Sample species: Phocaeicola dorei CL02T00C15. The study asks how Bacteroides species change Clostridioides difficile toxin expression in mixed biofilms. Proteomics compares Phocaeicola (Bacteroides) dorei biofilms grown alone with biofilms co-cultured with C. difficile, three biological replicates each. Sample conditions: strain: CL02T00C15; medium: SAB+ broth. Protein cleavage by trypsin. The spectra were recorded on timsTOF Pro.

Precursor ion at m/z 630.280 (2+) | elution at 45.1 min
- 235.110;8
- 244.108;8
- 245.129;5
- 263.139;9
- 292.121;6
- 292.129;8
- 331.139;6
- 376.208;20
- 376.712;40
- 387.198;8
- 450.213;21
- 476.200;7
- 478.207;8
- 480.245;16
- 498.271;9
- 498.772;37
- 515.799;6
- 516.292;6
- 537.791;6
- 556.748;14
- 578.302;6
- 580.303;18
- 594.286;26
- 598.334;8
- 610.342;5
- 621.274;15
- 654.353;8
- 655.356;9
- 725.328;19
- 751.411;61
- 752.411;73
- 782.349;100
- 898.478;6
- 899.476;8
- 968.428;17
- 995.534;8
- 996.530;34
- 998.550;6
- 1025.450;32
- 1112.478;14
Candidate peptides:
#1 FSGWGMNFEGK [0.99]
PTMs: none
Molecular formula: C58H78N14O16S
Calculated monoisotopic mass: 1258.5441 Da
Bonds covered: 7 of 10
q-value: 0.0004
Neutral mass: 1258.545 Da
Order not fixed by the main ion series: F8-K11
Fragment assignments: [(235.110, "b(2)"), (292.129, "b(3)"), (331.139, "int. SGW"), (450.213, "a(4)"), (476.200, "y(8)-NH3(2+)"), (478.207, "b(4)"), (480.245, "y(4)"), (556.748, "y(10)(2+)"), (594.286, "y(5)"), (621.274, "p-H2O(2+)"), (725.328, "y(6)"), (782.349, "y(7)"), (968.428, "y(8)"), (1025.450, "y(9)"), (1112.478, "y(10)")]